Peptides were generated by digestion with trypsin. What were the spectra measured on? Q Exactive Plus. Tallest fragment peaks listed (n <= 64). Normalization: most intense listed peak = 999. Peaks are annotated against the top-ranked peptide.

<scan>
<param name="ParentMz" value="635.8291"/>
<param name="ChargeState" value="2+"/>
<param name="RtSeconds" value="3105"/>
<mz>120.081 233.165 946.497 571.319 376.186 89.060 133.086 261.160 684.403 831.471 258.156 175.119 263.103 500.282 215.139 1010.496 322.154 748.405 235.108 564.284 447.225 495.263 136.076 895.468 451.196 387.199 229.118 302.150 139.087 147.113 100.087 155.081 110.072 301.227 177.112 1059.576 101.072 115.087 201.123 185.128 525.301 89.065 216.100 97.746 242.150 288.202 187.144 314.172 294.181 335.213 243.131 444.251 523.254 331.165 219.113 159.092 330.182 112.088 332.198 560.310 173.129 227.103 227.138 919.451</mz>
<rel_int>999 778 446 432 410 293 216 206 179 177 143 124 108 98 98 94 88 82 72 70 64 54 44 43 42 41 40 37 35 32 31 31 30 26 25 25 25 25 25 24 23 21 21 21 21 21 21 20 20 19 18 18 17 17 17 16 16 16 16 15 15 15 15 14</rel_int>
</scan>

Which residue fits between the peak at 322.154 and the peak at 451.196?
With a residue mass of 129.043, glutamate (E) matches the gap of 129.042.

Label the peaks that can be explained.
y1 +R	175.119
y2 +M[+15.9949]	322.154
y3 +E	451.196
y4 +I	564.284
y6 +LA	748.405
y7 +F	895.468
y8 +D	1010.496
b2 +FI	261.160
b3 +D	376.186
b4 +F	523.254
y2-CH4SO	258.156
y3-CH4SO	387.199
y4-CH4SO	500.282
y5-CH4SO	571.319
y6-CH4SO	684.403
y7-CH4SO	831.471
y8-CH4SO	946.497
y9-CH4SO	1059.576
a2	233.165
a4	495.263
int(LA)	185.128
int(ID-CO)	201.123
int(IE-CO)	215.139
int(ID)	229.118
int(DF-CO)	235.108
int(IE)	243.131
int(DF)	263.103
int(AIE)	314.172
int(FLA)	332.198
int(DFLA)	447.225
R-NH3 immonium	112.088
F immonium	120.081

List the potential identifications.
FIDFLAIEM[+15.9949]R (prob. 0.99)

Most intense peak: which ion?
The signal at m/z 120.081 is annotated F immonium: the immonium ion of phenylalanine.

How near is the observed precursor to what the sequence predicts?
The error is +0.7 ppm, given a calculated m/z of 635.8286.

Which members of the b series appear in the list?
b2, b3 and b4.